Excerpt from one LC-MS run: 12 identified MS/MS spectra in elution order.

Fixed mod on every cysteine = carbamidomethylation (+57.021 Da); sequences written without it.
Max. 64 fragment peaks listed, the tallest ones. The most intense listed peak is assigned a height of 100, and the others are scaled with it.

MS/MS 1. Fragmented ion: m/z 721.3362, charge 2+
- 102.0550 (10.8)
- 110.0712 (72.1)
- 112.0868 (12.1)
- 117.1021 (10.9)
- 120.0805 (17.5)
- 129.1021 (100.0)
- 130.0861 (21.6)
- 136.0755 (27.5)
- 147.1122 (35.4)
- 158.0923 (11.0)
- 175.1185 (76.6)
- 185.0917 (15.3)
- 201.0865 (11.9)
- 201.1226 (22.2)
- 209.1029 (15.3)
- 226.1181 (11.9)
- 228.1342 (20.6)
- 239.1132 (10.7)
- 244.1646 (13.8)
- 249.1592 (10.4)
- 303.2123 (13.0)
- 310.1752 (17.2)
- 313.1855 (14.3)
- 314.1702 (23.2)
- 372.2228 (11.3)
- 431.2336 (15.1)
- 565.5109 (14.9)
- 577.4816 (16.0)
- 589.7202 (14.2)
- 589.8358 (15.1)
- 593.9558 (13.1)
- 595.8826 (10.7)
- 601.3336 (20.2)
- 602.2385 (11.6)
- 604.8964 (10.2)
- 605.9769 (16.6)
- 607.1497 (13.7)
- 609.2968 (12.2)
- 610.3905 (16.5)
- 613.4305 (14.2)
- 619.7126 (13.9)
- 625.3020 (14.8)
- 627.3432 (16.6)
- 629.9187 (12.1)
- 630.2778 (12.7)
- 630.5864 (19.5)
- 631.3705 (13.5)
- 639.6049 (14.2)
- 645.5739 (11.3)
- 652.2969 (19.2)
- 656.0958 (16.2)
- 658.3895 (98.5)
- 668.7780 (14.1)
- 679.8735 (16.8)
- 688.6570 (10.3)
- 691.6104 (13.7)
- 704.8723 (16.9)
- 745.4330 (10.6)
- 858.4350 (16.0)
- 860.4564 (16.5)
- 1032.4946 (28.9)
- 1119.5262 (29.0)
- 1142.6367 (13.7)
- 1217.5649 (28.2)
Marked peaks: 175.1185 [y1 +R], 303.2123 [y2 +K], 745.4330 [y6], 860.4564 [y7 +D], 1032.4946 [y9 +GD], 1119.5262 [y10 +S], 158.0923 [y1-17], 112.0868 [immonium R-17]
Proposed peptides:
1) (-17.03)-QNPSGDDNTNIKR (prob. 90%)
Precursor mass error: -1.0 ppm
Matched intensity: 15%
Bonds covered: 6 of 12

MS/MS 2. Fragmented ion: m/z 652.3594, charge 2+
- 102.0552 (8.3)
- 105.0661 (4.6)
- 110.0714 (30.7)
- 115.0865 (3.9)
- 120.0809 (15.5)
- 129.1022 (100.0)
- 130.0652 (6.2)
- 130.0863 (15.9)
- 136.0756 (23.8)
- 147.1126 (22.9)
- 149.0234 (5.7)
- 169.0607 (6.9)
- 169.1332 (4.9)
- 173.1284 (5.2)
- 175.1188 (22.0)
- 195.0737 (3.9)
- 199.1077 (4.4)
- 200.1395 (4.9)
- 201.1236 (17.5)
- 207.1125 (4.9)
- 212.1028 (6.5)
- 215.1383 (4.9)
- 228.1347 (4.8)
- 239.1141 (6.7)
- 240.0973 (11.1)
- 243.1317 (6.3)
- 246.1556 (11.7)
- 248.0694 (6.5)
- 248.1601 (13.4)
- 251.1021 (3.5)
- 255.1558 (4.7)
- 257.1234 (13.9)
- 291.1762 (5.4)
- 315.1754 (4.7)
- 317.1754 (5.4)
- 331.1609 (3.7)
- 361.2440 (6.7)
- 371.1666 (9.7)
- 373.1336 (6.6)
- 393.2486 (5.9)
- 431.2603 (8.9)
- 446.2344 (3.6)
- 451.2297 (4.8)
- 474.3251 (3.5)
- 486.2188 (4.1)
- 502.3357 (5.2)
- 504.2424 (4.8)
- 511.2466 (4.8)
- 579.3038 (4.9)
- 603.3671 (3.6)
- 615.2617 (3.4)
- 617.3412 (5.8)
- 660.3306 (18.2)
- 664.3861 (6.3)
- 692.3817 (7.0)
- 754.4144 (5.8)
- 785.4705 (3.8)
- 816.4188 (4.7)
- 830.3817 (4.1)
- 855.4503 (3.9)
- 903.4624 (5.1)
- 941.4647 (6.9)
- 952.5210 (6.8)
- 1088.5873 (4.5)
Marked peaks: 147.1126 [y1 +K], 248.1601 [y2 +T], 361.2440 [y3 +L], 474.3251 [y4 +L], 603.3671 [y5 +E], 1088.5873 [y9], 331.1609 [b3 +SKD], 830.3817 [b7], 579.3038 [b10^2+ +LLT], 129.1022 [y1-18], 130.0863 [y1-17], 199.1077 [b2-17], 102.0552 [immonium E]
Proposed peptides:
1) SKDEQIELLTK (prob. 90%)
Precursor mass error: +0.9 ppm
Matched intensity: 33%
Bonds covered: 7 of 10
Another precursor seems to contribute: LRDHGLLAKPTHDTIIR [z=3] - 175.1188 [y1], 502.3357 [y4], 692.3817 [b6], 754.4144 [y6], 952.5210 [y8]

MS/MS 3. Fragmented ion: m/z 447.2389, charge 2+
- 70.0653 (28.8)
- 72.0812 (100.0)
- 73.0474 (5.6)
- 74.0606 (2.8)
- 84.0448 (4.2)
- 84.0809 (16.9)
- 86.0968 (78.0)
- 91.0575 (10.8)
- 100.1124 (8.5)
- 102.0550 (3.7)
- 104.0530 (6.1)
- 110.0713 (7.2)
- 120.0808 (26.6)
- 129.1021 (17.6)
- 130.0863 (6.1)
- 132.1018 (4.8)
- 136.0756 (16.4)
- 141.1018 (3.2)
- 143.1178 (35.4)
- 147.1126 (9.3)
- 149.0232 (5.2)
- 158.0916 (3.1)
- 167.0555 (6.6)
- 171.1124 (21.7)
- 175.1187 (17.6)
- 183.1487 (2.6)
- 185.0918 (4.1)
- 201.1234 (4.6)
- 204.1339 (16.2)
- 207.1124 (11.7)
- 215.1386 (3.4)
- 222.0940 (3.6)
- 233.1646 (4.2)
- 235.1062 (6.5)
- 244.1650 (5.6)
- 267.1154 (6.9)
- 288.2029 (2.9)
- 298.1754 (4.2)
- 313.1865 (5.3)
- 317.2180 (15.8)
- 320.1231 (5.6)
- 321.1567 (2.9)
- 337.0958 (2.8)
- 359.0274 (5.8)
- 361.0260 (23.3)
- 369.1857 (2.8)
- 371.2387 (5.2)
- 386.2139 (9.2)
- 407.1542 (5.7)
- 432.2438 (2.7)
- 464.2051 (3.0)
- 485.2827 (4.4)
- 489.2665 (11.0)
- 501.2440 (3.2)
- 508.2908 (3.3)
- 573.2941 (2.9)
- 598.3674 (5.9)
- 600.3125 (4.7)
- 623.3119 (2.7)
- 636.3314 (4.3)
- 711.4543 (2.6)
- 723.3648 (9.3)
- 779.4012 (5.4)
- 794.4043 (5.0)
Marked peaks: 147.1126 [y1 +K], 204.1339 [y2 +G], 317.2180 [y3 +L], 432.2438 [y4 +D], 489.2665 [y5 +G], 636.3314 [y6 +F], 723.3648 [y7 +S], 794.4043 [y8 +A], 171.1124 [b2 +VA], 129.1021 [y1-18], 130.0863 [y1-17], 143.1178 [a2], 207.1124 [internal SF-28], 235.1062 [internal SF], 320.1231 [internal FGD], 407.1542 [internal SFGD], 72.0812 [immonium V], 84.0809 [immonium K-17], 86.0968 [immonium L/I], 120.0808 [immonium F]
Proposed peptides:
1) VASFGDLGK (prob. 99%)
Precursor mass error: -2.4 ppm
Matched intensity: 60%
Bonds covered: 8 of 8

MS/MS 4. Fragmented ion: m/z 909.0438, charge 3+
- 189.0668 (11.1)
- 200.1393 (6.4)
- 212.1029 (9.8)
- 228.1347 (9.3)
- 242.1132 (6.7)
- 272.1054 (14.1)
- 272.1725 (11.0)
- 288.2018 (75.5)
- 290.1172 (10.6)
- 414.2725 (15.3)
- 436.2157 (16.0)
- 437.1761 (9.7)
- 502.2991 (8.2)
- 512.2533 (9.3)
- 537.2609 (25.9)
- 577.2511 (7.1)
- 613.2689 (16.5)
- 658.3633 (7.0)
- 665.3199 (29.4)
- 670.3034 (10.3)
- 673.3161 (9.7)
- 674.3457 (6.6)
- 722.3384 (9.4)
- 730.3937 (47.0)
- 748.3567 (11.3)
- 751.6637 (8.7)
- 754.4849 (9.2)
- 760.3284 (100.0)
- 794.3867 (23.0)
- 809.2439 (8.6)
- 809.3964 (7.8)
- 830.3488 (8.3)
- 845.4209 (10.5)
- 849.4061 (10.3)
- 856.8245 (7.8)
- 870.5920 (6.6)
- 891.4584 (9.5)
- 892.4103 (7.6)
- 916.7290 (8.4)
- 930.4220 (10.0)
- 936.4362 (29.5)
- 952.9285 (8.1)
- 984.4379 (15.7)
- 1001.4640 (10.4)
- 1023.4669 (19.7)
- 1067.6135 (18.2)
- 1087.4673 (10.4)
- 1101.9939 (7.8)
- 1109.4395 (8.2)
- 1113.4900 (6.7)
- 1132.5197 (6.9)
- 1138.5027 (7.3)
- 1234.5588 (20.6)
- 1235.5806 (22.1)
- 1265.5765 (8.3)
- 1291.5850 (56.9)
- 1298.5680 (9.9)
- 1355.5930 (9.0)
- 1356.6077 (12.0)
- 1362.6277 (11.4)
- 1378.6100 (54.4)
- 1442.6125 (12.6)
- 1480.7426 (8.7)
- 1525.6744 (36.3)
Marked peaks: 436.2157 [y4], 537.2609 [y5 +T], 665.3199 [y6 +Q], 1087.4673 [y10], 1298.5680 [y12 +PN], 1355.5930 [y13 +G], 1442.6125 [y14 +S], 984.4379 [y19^2+], 189.0668 [b2 +MG], 290.1172 [b3 +T], 748.3567 [y7-64], 849.4061 [y8-64], 936.4362 [y9-64], 1023.4669 [y10-64], 1234.5588 [y12-64], 1291.5850 [y13-64], 272.1054 [b3-18], 1356.6077 [y13 isotope]
Proposed peptides:
1) MGTM(+15.99)SSFGPSHFSGPNSSTM(+15.99)QTSSSR (prob. 90%)
Precursor mass error: -4.3 ppm
Matched intensity: 31%
Bonds covered: 10 of 25

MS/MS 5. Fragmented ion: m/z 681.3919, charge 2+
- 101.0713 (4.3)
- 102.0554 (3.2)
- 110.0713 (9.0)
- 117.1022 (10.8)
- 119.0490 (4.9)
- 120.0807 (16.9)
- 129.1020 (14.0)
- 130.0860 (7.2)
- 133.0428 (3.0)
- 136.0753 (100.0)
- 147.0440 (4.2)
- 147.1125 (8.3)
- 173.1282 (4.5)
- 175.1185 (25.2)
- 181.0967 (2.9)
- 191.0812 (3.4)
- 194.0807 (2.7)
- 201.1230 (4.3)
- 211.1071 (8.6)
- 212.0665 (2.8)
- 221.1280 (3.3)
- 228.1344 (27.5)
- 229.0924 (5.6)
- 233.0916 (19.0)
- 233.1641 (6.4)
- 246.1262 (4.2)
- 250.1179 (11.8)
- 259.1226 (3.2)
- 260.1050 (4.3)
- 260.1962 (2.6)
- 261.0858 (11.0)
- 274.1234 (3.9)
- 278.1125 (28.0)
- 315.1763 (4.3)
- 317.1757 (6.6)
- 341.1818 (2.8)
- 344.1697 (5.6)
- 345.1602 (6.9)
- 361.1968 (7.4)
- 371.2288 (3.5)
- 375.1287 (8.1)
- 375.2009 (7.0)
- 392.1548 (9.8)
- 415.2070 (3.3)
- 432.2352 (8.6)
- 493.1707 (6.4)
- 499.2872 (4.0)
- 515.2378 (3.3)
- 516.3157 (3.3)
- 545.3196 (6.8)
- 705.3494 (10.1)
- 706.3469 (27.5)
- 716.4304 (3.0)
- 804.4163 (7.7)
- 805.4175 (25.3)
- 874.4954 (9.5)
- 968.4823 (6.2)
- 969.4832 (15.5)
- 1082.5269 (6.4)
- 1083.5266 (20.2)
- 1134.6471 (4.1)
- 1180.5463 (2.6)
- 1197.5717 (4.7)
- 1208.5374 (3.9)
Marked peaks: 147.1125 [y1 +K], 260.1962 [y2 +L], 516.3157 [y4 +QQ], 716.4304 [y6 +SI], 874.4954 [y8 +SA], 1134.6471 [y10 +FI], 228.1344 [b2 +VQ], 375.2009 [b3 +F], 129.1020 [y1-18], 130.0860 [y1-17], 371.2288 [y3-17], 499.2872 [y4-17], 211.1071 [b2-17], 101.0713 [immonium Q], 120.0807 [immonium F]
Proposed peptides:
1) VQFISASIQQLK (prob. 99%)
Precursor mass error: -1.6 ppm
Matched intensity: 20%
Bonds covered: 7 of 11
Another precursor seems to contribute: YNNYVCLAWR [z=2] - 175.1185 [y1], 278.1125 [b2], 361.1968 [y2], 392.1548 [b3], 432.2352 [y3], 545.3196 [y4], 705.3494 [y5], 804.4163 [y6]

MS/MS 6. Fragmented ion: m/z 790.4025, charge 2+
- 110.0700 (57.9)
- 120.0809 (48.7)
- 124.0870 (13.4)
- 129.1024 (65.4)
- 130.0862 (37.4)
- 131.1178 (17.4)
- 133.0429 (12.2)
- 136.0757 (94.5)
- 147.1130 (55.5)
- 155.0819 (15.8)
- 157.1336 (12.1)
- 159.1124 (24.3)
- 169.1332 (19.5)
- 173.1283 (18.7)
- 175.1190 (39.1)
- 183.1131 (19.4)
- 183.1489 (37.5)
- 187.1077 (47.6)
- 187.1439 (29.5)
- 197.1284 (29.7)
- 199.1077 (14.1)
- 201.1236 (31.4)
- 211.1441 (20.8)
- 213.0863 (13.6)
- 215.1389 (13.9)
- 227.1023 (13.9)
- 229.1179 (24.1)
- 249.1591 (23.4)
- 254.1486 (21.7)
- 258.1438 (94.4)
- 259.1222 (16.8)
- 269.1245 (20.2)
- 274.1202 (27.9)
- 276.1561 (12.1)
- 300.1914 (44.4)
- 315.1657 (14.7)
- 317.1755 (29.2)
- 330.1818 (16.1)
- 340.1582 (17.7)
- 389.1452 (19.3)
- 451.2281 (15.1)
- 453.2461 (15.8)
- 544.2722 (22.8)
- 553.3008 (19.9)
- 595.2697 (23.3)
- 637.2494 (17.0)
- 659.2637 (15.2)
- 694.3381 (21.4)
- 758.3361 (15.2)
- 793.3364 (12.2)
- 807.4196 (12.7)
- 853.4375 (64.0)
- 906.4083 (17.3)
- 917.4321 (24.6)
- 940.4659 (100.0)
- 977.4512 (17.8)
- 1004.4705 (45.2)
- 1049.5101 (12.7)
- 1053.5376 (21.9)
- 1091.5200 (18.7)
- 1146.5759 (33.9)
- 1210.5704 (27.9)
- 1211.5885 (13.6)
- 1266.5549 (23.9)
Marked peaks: 175.1190 [y1 +R], 917.4321 [y8], 1004.4705 [y9 +S], 187.1077 [b2 +SV], 300.1914 [b3 +L], 853.4375 [y8-64], 940.4659 [y9-64], 159.1124 [a2], 133.0429 [immonium C(cam)], 136.0757 [immonium Y]
Proposed peptides:
1) SVLYISPCLGPM(+15.99)AR (prob. 90%)
Precursor mass error: +0.4 ppm
Matched intensity: 28%
Bonds covered: 5 of 13

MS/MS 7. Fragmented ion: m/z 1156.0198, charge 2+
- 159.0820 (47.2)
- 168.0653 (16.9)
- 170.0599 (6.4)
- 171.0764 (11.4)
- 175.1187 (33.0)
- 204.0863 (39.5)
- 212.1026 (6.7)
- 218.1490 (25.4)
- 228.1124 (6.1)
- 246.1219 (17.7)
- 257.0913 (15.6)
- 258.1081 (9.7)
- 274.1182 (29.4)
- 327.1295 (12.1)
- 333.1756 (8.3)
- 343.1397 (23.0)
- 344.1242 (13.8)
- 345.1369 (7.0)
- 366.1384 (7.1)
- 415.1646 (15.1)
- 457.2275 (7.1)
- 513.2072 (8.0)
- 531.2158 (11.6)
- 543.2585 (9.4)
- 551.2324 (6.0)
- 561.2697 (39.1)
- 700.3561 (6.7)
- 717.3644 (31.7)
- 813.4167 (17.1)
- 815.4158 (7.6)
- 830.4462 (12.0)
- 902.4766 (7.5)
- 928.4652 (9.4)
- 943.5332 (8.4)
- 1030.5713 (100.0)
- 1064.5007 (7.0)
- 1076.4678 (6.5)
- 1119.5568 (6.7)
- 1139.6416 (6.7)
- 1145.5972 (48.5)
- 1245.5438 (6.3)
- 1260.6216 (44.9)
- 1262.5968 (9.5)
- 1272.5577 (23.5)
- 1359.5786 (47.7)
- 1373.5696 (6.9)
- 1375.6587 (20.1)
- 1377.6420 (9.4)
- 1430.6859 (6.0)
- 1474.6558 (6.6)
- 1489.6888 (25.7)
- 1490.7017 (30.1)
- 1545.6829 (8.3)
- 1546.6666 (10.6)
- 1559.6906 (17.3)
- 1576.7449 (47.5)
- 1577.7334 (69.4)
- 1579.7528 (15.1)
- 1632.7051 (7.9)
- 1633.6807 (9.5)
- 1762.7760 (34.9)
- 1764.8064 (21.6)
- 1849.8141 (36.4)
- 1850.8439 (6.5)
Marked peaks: 218.1490 [y2 +AK], 333.1756 [y3 +D], 561.2697 [y5 +PM], 717.3644 [y6 +R], 830.4462 [y7 +L], 943.5332 [y8 +L], 1030.5713 [y9 +S], 1145.5972 [y10 +D], 1260.6216 [y11 +D], 1375.6587 [y12 +D], 1489.6888 [y13 +N], 1576.7449 [y14 +S], 1762.7760 [y15 +W], 1849.8141 [y16 +S], 274.1182 [b2 +WS], 543.2585 [y5-18], 813.4167 [y7-17], 1559.6906 [y14-17], 343.1397 [b3-18], 531.2158 [b5-18], 246.1219 [a2], 344.1242 [internal PMD], 415.1646 [internal PMDA], 1490.7017 [y13 isotope]
Proposed peptides:
1) WSSTSWSNDDDSLLRPMDAK (prob. 99%)
Precursor mass error: +1.2 ppm
Matched intensity: 54%
Bonds covered: 15 of 19

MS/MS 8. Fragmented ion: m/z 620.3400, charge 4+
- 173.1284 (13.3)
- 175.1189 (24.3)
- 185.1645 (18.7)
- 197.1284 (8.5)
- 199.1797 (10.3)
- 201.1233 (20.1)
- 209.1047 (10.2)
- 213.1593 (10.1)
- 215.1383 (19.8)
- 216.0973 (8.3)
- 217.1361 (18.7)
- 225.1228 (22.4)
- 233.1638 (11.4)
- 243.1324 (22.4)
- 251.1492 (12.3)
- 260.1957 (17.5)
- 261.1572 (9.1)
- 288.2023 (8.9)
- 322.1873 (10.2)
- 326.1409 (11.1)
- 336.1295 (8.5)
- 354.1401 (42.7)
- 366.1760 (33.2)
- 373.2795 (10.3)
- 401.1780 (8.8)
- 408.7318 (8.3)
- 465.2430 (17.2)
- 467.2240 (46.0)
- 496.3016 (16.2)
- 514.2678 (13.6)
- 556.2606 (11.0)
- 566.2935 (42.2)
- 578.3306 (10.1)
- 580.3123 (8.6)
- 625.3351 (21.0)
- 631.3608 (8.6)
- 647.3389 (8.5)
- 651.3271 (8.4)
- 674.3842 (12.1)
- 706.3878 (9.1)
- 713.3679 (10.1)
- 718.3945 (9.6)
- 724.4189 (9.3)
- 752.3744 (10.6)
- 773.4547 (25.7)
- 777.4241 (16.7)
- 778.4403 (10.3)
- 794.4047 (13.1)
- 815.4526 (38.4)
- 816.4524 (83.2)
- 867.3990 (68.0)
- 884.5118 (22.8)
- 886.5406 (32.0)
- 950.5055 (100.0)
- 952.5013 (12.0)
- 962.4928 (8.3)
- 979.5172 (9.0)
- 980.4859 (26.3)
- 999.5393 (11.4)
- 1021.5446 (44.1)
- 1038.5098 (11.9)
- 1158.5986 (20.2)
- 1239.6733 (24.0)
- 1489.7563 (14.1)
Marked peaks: 175.1189 [y1 +R], 288.2023 [y2 +L], 496.3016 [y4 +HA], 625.3351 [y5 +E], 724.4189 [y6 +V], 950.5055 [y8 +PE], 1021.5446 [y9 +A], 1158.5986 [y10 +H], 1489.7563 [y13 +AM(+15.99)L], 366.1760 [b3 +VEH], 465.2430 [b4 +V], 578.3306 [b5 +I], 706.3878 [b6 +Q], 777.4241 [b7 +A], 201.1233 [a2], 1239.6733 [precursor^2+], 322.1873 [internal LHA]
Proposed peptides:
1) VEHVIQALVAM(+15.99)LHAPEVEHALR (prob. 99%)
Precursor mass error: +3.9 ppm
Matched intensity: 32%
Bonds covered: 14 of 21

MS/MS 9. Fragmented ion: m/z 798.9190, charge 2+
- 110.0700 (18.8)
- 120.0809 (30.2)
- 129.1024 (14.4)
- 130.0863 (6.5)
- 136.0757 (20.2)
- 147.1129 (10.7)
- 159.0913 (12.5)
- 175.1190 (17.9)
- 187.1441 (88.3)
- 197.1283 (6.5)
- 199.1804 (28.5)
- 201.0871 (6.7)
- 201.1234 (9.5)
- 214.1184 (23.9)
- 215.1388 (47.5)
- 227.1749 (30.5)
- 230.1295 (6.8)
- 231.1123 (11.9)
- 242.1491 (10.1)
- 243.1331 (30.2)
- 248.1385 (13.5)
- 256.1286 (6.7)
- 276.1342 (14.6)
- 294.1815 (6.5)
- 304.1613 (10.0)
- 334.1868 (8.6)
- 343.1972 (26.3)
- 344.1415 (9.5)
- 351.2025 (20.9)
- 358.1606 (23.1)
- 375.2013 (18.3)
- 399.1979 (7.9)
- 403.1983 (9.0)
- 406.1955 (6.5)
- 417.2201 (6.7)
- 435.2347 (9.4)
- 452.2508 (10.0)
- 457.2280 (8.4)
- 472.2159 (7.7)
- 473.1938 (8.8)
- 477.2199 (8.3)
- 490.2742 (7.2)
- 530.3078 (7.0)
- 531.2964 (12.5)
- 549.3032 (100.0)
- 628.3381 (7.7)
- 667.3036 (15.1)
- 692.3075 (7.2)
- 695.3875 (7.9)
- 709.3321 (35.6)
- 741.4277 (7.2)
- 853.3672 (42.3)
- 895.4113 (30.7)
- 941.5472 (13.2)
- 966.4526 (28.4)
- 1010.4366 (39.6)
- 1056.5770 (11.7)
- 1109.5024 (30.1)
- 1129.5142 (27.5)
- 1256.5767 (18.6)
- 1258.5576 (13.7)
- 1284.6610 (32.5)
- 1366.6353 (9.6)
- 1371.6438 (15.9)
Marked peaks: 175.1190 [y1 +R], 628.3381 [y5], 741.4277 [y6 +I], 941.5472 [y8 +SL], 1056.5770 [y9 +D], 1284.6610 [y11 +PM], 214.1184 [b2 +VN]
Proposed peptides:
1) VNVPMDSLINELPR (prob. 90%)
Precursor mass error: -6.7 ppm
Matched intensity: 10%
Bonds covered: 7 of 13
Another precursor seems to contribute: TIQFVDWCPTGFK [z=2] - 147.1129 [y1], 215.1388 [b2], 294.1815 [y2], 343.1972 [b3], 351.2025 [y3], 452.2508 [y4], 549.3032 [y5], 709.3321 [y6], 895.4113 [y7], 1010.4366 [y8], 1109.5024 [y9], 1256.5767 [y10]

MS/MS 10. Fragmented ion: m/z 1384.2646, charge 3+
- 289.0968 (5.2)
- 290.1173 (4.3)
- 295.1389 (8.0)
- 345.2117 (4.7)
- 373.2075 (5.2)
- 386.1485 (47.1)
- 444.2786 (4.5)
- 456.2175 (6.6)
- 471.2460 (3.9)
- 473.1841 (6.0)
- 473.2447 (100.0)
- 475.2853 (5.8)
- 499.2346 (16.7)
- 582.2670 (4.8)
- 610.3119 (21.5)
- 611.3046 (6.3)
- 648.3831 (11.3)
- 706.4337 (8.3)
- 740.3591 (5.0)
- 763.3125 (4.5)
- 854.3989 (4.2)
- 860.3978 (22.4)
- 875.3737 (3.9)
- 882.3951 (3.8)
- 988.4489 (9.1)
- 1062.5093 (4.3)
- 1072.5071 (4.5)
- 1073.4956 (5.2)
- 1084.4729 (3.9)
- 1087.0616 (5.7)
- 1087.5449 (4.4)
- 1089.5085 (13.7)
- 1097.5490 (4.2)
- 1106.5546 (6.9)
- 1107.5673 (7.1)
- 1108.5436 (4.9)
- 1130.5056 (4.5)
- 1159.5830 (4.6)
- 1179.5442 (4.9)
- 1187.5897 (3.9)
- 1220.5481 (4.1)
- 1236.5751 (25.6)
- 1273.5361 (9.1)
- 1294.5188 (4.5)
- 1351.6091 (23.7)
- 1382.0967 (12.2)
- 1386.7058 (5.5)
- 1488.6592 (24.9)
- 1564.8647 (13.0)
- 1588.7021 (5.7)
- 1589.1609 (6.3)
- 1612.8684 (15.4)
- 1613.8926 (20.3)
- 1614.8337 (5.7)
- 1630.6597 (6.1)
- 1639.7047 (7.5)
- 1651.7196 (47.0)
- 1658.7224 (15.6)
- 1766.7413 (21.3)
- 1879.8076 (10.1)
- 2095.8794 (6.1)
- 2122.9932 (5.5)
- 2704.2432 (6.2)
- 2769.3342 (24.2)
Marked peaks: 473.2447 [y4], 610.3119 [y5 +H], 860.3978 [y7 +SY], 988.4489 [y8 +Q], 1089.5085 [y9 +T], 1236.5751 [y10 +F], 1351.6091 [y11 +D], 1488.6592 [y12 +H], 1651.7196 [y13 +Y], 1766.7413 [y14 +D], 1879.8076 [y15 +I], 2095.8794 [y17 +SE], 1273.5361 [y20^2+ +TWY], 290.1173 [b3 +MSA], 875.3737 [b8], 456.2175 [y4-17], 289.0968 [internal CQ], 386.1485 [internal PCQ], 499.2346 [internal PCQI]
Proposed peptides:
1) MSASPCQITGEEVSQTWYSEIDYHDFTQSYHPNSR (prob. 90%)
Precursor mass error: -0.6 ppm
Matched intensity: 57%
Bonds covered: 15 of 34

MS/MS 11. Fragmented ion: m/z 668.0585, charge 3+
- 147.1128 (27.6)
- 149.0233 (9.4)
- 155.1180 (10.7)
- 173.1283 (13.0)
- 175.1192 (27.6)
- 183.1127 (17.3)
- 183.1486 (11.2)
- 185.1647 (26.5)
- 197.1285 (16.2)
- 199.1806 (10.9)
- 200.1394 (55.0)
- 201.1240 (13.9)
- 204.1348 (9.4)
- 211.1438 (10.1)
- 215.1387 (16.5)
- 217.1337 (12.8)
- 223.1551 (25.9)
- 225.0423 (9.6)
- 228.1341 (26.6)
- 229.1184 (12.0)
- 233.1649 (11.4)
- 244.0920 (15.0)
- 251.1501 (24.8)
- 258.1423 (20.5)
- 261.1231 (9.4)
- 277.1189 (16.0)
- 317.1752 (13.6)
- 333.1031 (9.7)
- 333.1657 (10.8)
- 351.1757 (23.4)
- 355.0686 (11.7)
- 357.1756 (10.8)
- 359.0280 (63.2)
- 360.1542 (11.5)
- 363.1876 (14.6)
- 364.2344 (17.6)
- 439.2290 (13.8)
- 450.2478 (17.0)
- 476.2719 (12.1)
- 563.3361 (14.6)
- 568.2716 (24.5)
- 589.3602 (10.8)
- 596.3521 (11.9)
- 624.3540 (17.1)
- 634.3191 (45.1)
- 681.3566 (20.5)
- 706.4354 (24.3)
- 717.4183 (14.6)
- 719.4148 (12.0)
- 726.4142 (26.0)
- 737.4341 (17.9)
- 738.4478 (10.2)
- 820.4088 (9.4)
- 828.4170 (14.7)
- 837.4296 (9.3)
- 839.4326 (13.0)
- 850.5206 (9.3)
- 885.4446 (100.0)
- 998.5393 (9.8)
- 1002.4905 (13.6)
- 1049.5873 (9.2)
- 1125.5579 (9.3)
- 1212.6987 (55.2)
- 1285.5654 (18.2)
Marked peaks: 147.1128 [y1 +K], 363.1876 [y3 +SE], 476.2719 [y4 +I], 589.3602 [y5 +I], 726.4142 [y6 +H], 1212.6987 [y10], 228.1341 [b2 +NL], 258.1423 [y2-18], 200.1394 [a2], 351.1757 [internal NVH], 364.2344 [internal ILH], 450.2478 [internal VNVH], 624.3540 [internal PYILH], 737.4341 [internal PYILHI]
Proposed peptides:
1) NLVNVHIPYILHIISEK (prob. 90%)
Precursor mass error: +6.3 ppm
Matched intensity: 28%
Bonds covered: 7 of 16

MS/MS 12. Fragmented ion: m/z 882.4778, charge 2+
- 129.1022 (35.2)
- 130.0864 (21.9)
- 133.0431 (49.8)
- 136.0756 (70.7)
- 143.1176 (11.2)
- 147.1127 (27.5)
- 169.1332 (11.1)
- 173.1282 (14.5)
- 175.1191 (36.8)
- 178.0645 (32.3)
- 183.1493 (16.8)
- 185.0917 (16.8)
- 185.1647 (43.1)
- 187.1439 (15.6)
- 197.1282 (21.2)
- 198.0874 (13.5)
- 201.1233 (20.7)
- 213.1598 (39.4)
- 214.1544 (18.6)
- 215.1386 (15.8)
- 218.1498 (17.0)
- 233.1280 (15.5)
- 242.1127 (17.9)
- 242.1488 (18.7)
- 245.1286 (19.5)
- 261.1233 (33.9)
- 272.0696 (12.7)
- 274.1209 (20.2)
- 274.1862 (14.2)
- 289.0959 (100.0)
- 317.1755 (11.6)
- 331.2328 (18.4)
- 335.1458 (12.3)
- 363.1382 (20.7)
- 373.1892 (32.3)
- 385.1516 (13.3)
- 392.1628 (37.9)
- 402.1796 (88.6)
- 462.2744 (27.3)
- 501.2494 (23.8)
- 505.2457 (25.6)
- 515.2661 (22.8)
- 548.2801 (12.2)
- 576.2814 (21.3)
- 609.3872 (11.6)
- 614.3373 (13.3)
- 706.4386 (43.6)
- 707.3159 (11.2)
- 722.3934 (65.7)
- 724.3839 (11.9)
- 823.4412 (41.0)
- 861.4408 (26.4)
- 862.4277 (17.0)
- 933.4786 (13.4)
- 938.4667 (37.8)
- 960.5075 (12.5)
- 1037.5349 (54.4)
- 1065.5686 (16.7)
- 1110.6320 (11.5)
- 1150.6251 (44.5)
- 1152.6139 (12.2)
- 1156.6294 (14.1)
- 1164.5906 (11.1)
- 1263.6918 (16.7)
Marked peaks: 147.1127 [y1 +K], 218.1498 [y2 +A], 331.2328 [y3 +L], 462.2744 [y4 +M], 722.3934 [y6 +PY], 823.4412 [y7 +T], 938.4667 [y8 +D], 1037.5349 [y9 +V], 1150.6251 [y10 +I], 1263.6918 [y11 +L], 213.1598 [b2 +VL], 373.1892 [b3 +C], 501.2494 [b4 +Q], 614.3373 [b5 +L], 129.1022 [y1-18], 130.0864 [y1-17], 201.1233 [y2-17], 185.1647 [a2], 392.1628 [internal PYM], 402.1796 [internal LCQ], 505.2457 [internal PYML], 515.2661 [internal LCQL], 576.2814 [internal PYMLA], 133.0431 [immonium C(cam)], 136.0756 [immonium Y]
Proposed peptides:
1) VLCQLIVDTPYMLAK (prob. 99%)
Precursor mass error: +2.8 ppm
Matched intensity: 54%
Bonds covered: 12 of 14

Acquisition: The sample material stems from Schistosoma mansoni. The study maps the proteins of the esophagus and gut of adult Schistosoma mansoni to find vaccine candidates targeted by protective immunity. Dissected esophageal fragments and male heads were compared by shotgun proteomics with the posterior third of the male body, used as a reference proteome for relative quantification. Sample conditions: material: male posterior third (back end); time: adult, 45 days after mouse infection; sex: male. enzyme=trypsin.